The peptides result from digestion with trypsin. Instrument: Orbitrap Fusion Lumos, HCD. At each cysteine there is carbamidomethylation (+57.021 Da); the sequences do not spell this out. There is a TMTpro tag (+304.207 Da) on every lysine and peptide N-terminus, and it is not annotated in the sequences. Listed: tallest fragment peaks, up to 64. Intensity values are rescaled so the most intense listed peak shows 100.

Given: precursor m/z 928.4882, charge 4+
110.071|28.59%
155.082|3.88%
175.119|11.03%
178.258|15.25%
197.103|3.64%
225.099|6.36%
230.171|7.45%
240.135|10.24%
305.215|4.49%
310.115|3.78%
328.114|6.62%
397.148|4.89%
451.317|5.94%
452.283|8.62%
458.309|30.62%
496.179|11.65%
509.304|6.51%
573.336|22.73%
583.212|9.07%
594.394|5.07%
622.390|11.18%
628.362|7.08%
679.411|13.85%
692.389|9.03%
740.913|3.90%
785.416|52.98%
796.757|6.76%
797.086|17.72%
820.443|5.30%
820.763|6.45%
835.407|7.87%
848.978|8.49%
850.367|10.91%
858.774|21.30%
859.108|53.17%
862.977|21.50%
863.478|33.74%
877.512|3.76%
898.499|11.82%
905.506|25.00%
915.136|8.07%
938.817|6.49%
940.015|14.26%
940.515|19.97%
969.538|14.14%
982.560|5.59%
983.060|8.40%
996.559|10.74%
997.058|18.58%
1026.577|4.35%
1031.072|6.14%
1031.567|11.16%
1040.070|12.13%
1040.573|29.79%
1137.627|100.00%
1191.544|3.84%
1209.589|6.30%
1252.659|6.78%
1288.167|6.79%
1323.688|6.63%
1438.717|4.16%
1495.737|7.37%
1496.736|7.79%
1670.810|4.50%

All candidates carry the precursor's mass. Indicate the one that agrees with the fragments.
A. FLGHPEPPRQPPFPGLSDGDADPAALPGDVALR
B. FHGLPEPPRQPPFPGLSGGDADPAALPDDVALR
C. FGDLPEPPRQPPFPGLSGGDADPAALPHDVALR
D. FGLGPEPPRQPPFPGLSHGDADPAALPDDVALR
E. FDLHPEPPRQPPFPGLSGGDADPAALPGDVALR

Selected: D, FGLGPEPPRQPPFPGLSHGDADPAALPDDVALR. Number of matched b and y ions: 6 for A, 16 for B, 6 for C, 26 for D and 5 for E.

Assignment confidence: 99%
Peak labels:
y11	1137.627
b22+++ isotope	859.108
y7	785.416
b13++ isotope	863.478
y4	458.309
y10	1040.573
Imm-H	110.071
b6	905.506
y5	573.336
b13++	862.977
b22+++	858.774
b15++ isotope	940.515
b16++ isotope	997.058
b20+++ isotope	797.086
b15++	940.015
y9	969.538
b4	679.411
b17++	1040.070
y8	898.499
b3	622.390
b17-NH3++	1031.567
y1	175.119
b16++	996.559
internal-PAA	240.135
b10++	692.389
b1	452.283
y15 isotope	1496.736
y15	1495.737
b9++	628.362
y12	1252.659
b20+++	796.757
y13	1323.688
internal-PDD	328.114
b2	509.304
internal-SH	225.099
b17-H2O++	1031.072
a3	594.394
internal-SHGD	397.148
cleaved tag	305.215
y14	1438.717
b11++	740.913
internal-GP	155.082
internal-HGD	310.115
a6	877.512
internal-SH-CO	197.103